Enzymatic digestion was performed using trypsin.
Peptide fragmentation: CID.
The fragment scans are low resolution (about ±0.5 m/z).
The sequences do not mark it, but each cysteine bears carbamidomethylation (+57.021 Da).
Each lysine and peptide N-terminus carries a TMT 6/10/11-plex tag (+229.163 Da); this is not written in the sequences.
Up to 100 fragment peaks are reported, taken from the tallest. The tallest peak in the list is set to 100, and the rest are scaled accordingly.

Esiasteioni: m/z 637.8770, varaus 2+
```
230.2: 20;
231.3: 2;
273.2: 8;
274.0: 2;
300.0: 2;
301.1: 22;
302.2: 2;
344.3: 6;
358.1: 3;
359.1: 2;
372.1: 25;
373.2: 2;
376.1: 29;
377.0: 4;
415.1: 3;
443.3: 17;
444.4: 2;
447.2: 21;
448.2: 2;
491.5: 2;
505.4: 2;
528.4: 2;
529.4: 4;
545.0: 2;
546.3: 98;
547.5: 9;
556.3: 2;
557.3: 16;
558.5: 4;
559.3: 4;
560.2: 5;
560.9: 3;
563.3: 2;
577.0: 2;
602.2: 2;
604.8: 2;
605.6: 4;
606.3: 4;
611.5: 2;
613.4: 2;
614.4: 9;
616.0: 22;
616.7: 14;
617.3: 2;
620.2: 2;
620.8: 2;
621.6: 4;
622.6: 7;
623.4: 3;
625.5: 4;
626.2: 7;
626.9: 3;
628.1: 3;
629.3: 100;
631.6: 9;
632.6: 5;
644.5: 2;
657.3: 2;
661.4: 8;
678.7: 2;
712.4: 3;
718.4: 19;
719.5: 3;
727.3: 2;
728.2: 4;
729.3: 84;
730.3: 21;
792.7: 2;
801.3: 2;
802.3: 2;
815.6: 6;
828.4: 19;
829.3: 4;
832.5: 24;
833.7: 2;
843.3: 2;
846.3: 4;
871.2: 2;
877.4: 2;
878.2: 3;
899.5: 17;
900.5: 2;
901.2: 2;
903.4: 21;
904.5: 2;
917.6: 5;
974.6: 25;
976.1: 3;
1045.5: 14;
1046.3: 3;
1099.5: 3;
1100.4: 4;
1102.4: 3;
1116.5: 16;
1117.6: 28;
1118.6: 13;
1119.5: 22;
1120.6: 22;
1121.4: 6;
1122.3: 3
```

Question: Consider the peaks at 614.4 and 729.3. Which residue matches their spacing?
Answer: gap=114.9; residue=aspartate (D); residue mass=115.0

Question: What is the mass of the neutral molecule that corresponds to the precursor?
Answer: First m/z − 1.00728, then × 2: 1273.739 Da.

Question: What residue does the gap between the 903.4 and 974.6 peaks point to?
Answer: Observed difference: 71.2. Matching residue: alanine (A). Residue mass: 71.0.

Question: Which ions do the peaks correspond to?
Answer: 376.1 [y1] | 447.2 [y2] | 546.3 [y3] | 661.4 [y4] | 718.4 [y5] | 832.5 [y6] | 903.4 [y7] | 974.6 [y8] | 301.1 [b1] | 372.1 [b2] | 443.3 [b3] | 557.3 [b4] | 614.4 [b5] | 729.3 [b6] | 828.4 [b7] | 899.5 [b8] | 273.2 [a1] | 344.3 [a2] | 373.2 [b2 isotope] | 377.0 [y1 isotope] | 444.4 [b3 isotope] | 448.2 [y2 isotope] | 558.5 [b4 isotope] | 719.5 [y5 isotope] | 730.3 [b6 isotope] | 829.3 [b7 isotope] | 900.5 [b8 isotope] | 904.5 [y7 isotope]

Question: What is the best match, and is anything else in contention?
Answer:
  AAANGDVAK (almost certain, 99%)